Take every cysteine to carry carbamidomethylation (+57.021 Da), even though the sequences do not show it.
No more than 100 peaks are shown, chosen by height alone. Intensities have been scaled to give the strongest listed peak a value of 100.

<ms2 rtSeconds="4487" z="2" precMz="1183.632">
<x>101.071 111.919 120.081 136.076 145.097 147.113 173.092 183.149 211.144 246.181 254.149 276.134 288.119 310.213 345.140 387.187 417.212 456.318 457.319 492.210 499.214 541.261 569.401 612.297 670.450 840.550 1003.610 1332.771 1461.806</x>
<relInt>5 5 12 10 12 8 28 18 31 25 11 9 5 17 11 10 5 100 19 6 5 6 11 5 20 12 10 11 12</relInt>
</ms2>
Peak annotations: 147.113 is y1, 246.181 is y2, 456.318 is y4, 569.401 is y5, 670.450 is y6, 840.550 is y8, 1003.610 is y9, 1332.771 is y12, 1461.806 is y13, 173.092 is b2, 541.261 is b6-H2O, 612.297 is b7-H2O, 145.097 is a2, 183.149 is internal-LP-CO, 211.144 is internal-LP, 276.134 is internal-FQ, 288.119 is internal-TDA, 310.213 is internal-PIV, 345.140 is internal-GTDA, 387.187 is internal-IGTD, 101.071 is imm. Q, 120.081 is imm. F, 136.076 is imm. Y, 457.319 is y4 M+1
Plausible peptides:
1. TAIGTDAFQETDIYGITLPIVK (0.90)
Formula: C108H172N24O35 | Calculated mass: 2365.2417 Da | Intensity explained: 93% | Observed mass: 2365.249 Da

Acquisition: The sample was prepared from Synechococcus elongatus PCC 7942 = FACHB-805. enzyme=trypsin. The experiment used Q Exactive as its mass spectrometer.